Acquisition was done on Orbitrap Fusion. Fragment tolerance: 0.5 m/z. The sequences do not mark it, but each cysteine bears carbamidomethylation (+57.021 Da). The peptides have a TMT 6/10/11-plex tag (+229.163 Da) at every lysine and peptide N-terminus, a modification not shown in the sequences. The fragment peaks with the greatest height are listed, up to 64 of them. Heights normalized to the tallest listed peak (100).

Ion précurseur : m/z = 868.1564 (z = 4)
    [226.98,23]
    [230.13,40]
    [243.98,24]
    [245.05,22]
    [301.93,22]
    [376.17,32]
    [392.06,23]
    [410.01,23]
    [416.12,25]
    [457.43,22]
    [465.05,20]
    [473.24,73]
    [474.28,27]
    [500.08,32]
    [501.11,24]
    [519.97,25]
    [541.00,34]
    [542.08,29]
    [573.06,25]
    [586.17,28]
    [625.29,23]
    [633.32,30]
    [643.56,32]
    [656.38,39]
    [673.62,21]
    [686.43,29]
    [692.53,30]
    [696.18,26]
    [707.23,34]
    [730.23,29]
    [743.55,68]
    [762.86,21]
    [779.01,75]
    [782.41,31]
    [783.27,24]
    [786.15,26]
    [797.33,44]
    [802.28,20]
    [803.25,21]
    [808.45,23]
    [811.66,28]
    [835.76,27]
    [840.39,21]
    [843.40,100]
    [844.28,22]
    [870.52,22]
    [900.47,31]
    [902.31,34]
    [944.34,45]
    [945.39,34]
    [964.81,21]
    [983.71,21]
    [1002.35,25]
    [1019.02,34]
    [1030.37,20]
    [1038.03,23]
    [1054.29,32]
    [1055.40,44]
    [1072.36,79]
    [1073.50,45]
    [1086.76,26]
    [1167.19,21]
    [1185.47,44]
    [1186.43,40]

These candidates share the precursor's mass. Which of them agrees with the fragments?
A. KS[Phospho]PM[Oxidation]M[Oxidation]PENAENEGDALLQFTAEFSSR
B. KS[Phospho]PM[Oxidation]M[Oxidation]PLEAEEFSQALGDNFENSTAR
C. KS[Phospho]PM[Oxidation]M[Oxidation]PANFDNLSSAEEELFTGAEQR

A, i.e. KS[Phospho]PM[Oxidation]M[Oxidation]PENAENEGDALLQFTAEFSSR.

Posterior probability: 99%
Fragment matches: 625.29 is y(5) | 696.18 is y(6) +A | 797.33 is y(7) +T | 944.34 is y(8) +F | 1072.36 is y(9) +Q | 1185.47 is y(10) +L | 835.76 is y(15)++ | 686.43 is b(7)++ | 779.01 is b(9)++ +NA | 964.81 is b(12)++ +ENE | 1086.76 is b(15)++ +GDA | 243.98 is y(2)-H2O | 656.38 is b(2)-H3PO4 | 573.06 is b(6)-H3PO4++ or b(5)++ | 900.47 is b(4)-H3PO4 or b(11)++ | 945.39 is y(8) isotope | 1073.50 is y(9) isotope | 1186.43 is y(10) isotope